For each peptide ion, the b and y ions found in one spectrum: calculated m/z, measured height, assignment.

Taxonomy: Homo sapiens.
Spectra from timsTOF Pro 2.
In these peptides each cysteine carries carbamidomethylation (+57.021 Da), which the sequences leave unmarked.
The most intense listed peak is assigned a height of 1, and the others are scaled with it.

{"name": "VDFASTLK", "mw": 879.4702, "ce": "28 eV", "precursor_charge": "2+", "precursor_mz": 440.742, "mz_values": [260.197, 361.245, 448.277, 519.314, 621.288, 666.382, 781.409], "intensity_values": [0.78, 0.59, 1.00, 0.41, 0.41, 0.55, 0.24], "label": ["y2", "y3", "y4", "y5", "b6", "y6", "y7"]}

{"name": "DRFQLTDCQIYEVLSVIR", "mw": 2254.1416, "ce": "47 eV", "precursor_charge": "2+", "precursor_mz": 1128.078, "mz_values": [547.262, 686.456, 815.499, 876.421, 1091.646, 1277.594, 1379.735], "intensity_values": [0.30, 1.00, 0.23, 0.88, 0.53, 0.26, 0.23], "label": ["b4", "y6", "y7", "b7", "y9", "b10", "y11"]}

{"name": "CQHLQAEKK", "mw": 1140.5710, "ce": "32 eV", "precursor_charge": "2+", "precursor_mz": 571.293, "mz_values": [289.096, 426.155, 475.287, 539.240, 603.346, 667.298, 716.430, 738.335, 853.489, 867.378, 981.548], "intensity_values": [1.00, 0.53, 0.82, 0.97, 1.00, 0.68, 0.16, 0.15, 0.15, 0.34, 0.44], "label": ["b2", "b3", "y4", "b4", "y5", "b5", "y6", "b6", "y7", "b7", "y8"]}

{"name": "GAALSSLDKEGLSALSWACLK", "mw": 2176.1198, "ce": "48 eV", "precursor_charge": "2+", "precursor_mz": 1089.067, "mz_values": [420.228, 487.251, 677.344, 764.376, 843.457, 972.500, 1205.635, 1229.637, 1334.677, 1413.758, 1462.772, 1690.883], "intensity_values": [1.00, 0.19, 0.43, 0.88, 0.38, 0.17, 0.81, 0.59, 0.36, 0.78, 0.17, 0.88], "label": ["y3", "b6", "y5", "y6", "b9", "b10", "y11", "b13", "y12", "b15", "y13", "y15"]}

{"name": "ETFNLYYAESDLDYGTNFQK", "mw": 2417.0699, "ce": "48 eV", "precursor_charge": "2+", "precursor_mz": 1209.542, "mz_values": [492.209, 536.283, 605.293, 637.330, 694.352, 768.356, 857.415, 931.420, 972.442, 1002.457, 1131.499, 1200.553, 1287.585, 1333.558, 1416.628, 1446.642, 1487.665, 1650.728], "intensity_values": [0.44, 1.00, 0.35, 0.58, 0.49, 0.58, 0.23, 0.24, 0.20, 0.18, 0.09, 0.44, 0.47, 0.34, 0.20, 0.09, 0.23, 0.10], "label": ["b4", "y4", "b5", "y5", "y6", "b6", "y7", "b7", "y8", "b8", "b9", "y10", "y11", "b11", "y12", "b12", "y13", "y14"]}

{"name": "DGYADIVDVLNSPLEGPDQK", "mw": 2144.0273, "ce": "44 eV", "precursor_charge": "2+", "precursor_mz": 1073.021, "mz_values": [336.119, 487.251, 522.183, 544.273, 635.267, 673.315, 734.336, 849.362, 883.452, 948.431, 970.484, 1084.527, 1197.611, 1262.590, 1411.706, 1510.775], "intensity_values": [0.75, 0.68, 0.16, 0.47, 0.14, 0.31, 0.13, 0.58, 0.58, 0.38, 0.61, 0.75, 1.00, 0.16, 0.14, 0.42], "label": ["b3", "y4", "b5", "y5", "b6", "y6", "b7", "b8", "y8", "b9", "y9", "y10", "y11", "b12", "y13", "y14"]}

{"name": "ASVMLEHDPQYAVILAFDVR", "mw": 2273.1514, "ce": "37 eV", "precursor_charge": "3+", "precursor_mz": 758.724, "mz_values": [274.187, 389.185, 389.214, 442.203, 502.269, 536.283, 554.758, 607.320, 636.290, 671.808, 720.404, 721.343, 768.371, 777.885, 833.488, 883.398, 932.556, 943.494, 980.451, 1003.594, 1108.509, 1166.657, 1271.573, 1342.610, 1391.768, 1441.678], "intensity_values": [0.61, 0.28, 0.11, 0.14, 0.08, 0.42, 0.47, 1.00, 0.33, 0.35, 0.80, 0.37, 0.06, 0.24, 0.31, 0.44, 0.04, 0.20, 0.09, 0.14, 0.20, 0.10, 0.05, 0.10, 0.24, 0.18], "label": ["y2", "b4", "y3", "b8 2+", "b5", "y4", "b10 2+", "y5", "b11 2+", "b12 2+", "y6", "b13 2+", "b7", "b14 2+", "y7", "b8", "y8", "y16 2+", "b9", "y9", "b10", "y10", "b11", "b12", "y12", "b13"]}